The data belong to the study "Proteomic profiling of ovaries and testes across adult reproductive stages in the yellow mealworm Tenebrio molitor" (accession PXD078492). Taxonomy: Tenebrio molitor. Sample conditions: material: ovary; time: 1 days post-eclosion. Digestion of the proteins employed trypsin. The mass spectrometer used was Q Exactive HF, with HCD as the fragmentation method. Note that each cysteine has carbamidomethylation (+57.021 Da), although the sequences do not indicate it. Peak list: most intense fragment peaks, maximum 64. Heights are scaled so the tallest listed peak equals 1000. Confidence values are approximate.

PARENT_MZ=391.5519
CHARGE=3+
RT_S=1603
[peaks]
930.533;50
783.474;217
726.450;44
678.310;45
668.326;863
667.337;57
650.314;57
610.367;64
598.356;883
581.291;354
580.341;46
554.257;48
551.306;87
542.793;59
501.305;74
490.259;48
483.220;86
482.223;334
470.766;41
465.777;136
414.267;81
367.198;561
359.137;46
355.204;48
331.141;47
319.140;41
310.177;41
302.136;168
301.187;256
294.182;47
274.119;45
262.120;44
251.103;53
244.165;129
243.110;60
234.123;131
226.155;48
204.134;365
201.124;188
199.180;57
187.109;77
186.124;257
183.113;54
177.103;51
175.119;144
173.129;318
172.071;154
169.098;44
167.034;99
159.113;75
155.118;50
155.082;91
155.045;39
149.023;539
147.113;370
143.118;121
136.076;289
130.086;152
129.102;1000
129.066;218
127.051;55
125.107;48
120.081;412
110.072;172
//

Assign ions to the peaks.
147.113 y1 | 244.165 y2 | 301.187 y3 | 414.267 y4 | 501.305 y5 | 598.356 y6 | 726.450 y7 | 783.474 y8 | 930.533 y9 | 465.777 y9++ | 551.306 y11++ | 129.066 b2 | 243.110 b3 | 129.102 y1-H2O | 130.086 y1-NH3 | 226.155 y2-H2O | 580.341 y6-H2O | 542.793 y11-NH3++ | 319.140 int(GNF) | 120.081 F immonium

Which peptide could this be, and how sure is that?
- AGNFGKPSIGPK (confidence 99%)

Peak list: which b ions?
b2 and b3.

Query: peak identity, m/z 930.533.
At m/z 930.533 the ion is y9, which denotes the last 9 residues (FGKPSIGPK), charge 1+.

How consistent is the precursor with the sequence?
The calculated m/z is 391.5523, so the error is -0.9 ppm.

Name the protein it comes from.
Calponin-homology (CH) domain-containing protein (GEV33_003237, A0A8J6HRK7), residues 117 to 128.